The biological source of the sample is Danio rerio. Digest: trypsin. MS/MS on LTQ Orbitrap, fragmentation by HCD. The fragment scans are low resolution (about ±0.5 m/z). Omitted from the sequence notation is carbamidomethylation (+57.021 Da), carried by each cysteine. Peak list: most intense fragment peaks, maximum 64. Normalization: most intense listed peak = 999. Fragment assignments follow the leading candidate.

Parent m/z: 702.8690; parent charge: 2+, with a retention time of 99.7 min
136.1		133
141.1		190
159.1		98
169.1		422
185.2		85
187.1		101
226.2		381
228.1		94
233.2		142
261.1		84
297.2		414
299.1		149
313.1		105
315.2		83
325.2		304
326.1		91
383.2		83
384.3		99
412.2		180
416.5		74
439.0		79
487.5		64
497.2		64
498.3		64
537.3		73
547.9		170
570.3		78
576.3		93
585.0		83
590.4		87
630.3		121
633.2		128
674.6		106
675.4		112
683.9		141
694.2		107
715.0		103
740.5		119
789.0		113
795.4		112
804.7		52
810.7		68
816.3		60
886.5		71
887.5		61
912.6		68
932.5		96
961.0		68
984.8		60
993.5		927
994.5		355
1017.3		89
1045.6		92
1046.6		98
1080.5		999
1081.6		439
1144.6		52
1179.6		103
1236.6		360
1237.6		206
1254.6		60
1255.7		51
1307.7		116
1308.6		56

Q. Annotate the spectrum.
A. {"y6": 795.4, "y8": 993.5, "y8²⁺": 497.2, "y9": 1080.5, "y10": 1179.6, "y10²⁺": 590.4, "y11": 1236.6, "y12": 1307.7, "b2": 169.1, "b3": 226.2, "b4": 325.2, "b5": 412.2, "a2": 141.1, "a4": 297.2, "a5": 384.3, "Imm-Y": 136.1, "y8 iso1": 994.5, "y9 iso1": 1081.6, "y11 iso1": 1237.6, "y12 iso1": 1308.6}

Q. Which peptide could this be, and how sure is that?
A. PAGVSPTVMNLYR
Conf.: 99%